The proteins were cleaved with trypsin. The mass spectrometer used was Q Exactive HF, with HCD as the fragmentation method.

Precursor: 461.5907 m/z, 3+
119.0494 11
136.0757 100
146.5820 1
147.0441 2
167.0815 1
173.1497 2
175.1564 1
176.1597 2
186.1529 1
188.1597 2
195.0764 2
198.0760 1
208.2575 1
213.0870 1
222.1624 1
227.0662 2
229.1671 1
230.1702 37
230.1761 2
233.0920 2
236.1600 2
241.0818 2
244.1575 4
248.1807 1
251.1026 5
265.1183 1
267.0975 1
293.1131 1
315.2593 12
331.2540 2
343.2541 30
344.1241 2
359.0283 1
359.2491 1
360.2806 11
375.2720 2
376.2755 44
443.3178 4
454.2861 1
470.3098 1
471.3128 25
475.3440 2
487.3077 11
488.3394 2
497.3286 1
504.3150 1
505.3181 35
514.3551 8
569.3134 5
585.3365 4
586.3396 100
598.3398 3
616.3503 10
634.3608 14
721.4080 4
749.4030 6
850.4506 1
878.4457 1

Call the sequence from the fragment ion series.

The uncharged mass of the precursor at m/z 461.5907 (3+) is 1381.750 Da.

y ions read from the C-terminal end; the starting point is water plus a proton (19.018):
y1 376.2755: +357.2577 = K(+229.16)
y2 505.3181: +129.0426 = E
y3 634.3608: +129.0427 = E
Difference between MH+ and the last y ion: 748.40 = an unassigned stretch

Starting from a proton (1.007), the b series reads from the N-terminus:
b1 343.2541: +342.2468 = L/I with the terminal +229.16
b2 471.3128: +128.0587 = Q
b3 586.3396: +115.0268 = D
b4 749.4030: +163.0634 = Y
b5 878.4457: +129.0427 = E
Delta mass, final b ion to full peptide (MH+ minus water): 486.30 = a gap (could be E + K(+229.16), in either order)

The peptide that matches is [+229.1629]-LQDYEEK[+229.1629], with a calculated mass of 1381.749 Da. Note that the steps do not separate L from I.

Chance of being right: 99%
Annotation: imm. Y 136.0757; b3 586.3396; y1 376.2755; whole tag 230.1702; y2 505.3181; b1 343.2541; b2 471.3128; y3 634.3608; a1 315.2593; y2-H2O 487.3077; y3-H2O 616.3503; b4 749.4030; b3-NH3 569.3134; a4 721.4080; a2 443.3178; y2-H2O²⁺ 244.1575; y1-NH3 359.2491; internal YE-CO 265.1183; a5 850.4506; b5 878.4457; internal YE 293.1131; b2-NH3 454.2861